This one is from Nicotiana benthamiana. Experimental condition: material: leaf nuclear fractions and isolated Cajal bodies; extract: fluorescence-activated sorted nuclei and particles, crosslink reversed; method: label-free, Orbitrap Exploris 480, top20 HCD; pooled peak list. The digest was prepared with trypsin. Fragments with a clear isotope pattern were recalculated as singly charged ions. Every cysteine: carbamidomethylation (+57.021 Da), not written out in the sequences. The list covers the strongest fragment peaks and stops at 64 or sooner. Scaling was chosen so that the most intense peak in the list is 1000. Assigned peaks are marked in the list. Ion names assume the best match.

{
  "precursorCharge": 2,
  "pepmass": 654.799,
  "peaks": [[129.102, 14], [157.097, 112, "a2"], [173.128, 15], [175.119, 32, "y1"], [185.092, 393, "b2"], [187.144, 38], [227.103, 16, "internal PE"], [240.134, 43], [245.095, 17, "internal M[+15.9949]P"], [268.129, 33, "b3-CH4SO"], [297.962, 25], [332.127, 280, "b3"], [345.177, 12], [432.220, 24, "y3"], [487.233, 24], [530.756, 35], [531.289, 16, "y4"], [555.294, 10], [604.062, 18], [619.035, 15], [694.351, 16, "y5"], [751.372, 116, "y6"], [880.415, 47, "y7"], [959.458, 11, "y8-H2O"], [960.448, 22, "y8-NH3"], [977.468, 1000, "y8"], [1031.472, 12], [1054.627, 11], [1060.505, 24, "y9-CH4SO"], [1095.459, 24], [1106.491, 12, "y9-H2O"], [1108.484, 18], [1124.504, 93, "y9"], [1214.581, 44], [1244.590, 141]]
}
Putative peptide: [+26.0157]-SAM[+15.9949]PEGYVQER
Confidence: 80%
Precursor neutral mass: 1307.583 Da